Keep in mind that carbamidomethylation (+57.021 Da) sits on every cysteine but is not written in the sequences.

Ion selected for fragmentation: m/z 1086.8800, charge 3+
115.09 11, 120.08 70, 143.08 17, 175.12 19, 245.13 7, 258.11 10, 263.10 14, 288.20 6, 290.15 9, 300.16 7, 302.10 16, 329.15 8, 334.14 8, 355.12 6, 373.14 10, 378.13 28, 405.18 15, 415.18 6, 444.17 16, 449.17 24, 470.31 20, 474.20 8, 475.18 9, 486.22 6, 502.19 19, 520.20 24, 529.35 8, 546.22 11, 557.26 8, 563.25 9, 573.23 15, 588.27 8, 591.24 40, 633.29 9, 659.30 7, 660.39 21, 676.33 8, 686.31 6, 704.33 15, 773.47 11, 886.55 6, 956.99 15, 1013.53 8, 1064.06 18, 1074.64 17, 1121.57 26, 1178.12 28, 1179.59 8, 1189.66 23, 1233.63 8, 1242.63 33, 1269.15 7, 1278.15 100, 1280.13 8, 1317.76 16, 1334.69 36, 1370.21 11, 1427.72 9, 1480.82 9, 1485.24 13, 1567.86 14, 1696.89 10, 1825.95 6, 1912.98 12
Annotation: 175.12 = y1 +R, 288.20 = y2 +L, 529.35 = y4 +QL, 660.39 = y5 +M, 773.47 = y6 +I, 886.55 = y7 +L, 1074.64 = y9 +ST, 1189.66 = y10 +D, 1317.76 = y11 +K, 1480.82 = y12 +Y, 1567.86 = y13 +S, 1696.89 = y14 +E, 1825.95 = y15 +E, 1912.98 = y16 +S, 956.99 = y16++, 1013.53 = y17++ +L, 1064.06 = y18++ +T, 1121.57 = y19++ +D, 1178.12 = y20++ +L, 1242.63 = y21++ +E, 1278.15 = y22++ +A, 1334.69 = y23++ +I, 1370.21 = y24++ +A, 1427.72 = y25++ +D, 1485.24 = y26++ +D, 143.08 = b2 +AA, 290.15 = b3 +F, 405.18 = b4 +D, 520.20 = b5 +D, 591.24 = b6 +A, 704.33 = b7 +I, 1233.63 = y21-H2O++, 1269.15 = y22-H2O++, 502.19 = b5-H2O, 573.23 = b6-H2O, 686.31 = b7-H2O, 115.09 = a2, 563.25 = a6, 676.33 = a7, 263.10 = int FD, 300.16 = int DAI, 302.10 = int DDA, 334.14 = int AFD, 378.13 = int FDD, 415.18 = int DDAI, 449.17 = int AFDD, 120.08 = immonium F
Proposed peptide: AAFDDAIAELDTLSEESYKDSTLIMQLLR
Assignment confidence: 0.99
Next best: none found
Modified residues: none
Molecular formula: C142H228N34O51S
Calculated mass: 3257.6013 Da
Mass error: +5.2 ppm
Matched intensity: 84%
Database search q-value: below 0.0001
Source protein: 14-3-3 protein epsilon (YWHAE, P62258)
Position in protein: 197-225
Species: Homo sapiens
Neutral mass: 3257.618 Da
Residues the ladder does not order: S21-T22, Q26-L27

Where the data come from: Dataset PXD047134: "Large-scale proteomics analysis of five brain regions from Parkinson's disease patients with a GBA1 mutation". Taxon: Homo sapiens. Conditions of this sample: material: brain tissue; clinical group: idiopathic Parkinson's disease. For digestion, trypsin was used. Measured on Q Exactive HF (HCD).